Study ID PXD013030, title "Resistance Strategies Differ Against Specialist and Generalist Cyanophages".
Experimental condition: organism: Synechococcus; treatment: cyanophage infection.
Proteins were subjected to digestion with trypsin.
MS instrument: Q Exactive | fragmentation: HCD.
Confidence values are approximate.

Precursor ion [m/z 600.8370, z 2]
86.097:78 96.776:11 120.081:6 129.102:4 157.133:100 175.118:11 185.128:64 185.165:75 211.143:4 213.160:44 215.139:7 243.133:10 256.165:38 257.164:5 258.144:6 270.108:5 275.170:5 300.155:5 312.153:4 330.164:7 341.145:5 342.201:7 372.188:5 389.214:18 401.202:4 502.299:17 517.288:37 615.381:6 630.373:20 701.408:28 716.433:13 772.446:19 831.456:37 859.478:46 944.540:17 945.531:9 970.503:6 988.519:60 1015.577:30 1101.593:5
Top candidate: VLESAALGWVR
Assignment confidence: 90%
Elemental formula: C55H89N15O15
Calculated mass: 1199.6663 Da
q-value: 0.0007
Measured neutral mass: 1199.659 Da
Order not shown by the fragments: G8-V10
Fragment matches: Imm-L/I 86.097, int AL-CO 157.133, y1 175.118, int AL 185.128, a2 185.165, b2 213.160, int LE-CO 215.139, int LE 243.133, int AAL 256.165, int LES-H2O 312.153, int LES 330.164, b3 342.201, int LESA 401.202, y4 517.288, y5 630.373, y6 701.408, y7 772.446, y8 859.478, y9-H2O 970.503, y9 988.519, y10 1101.593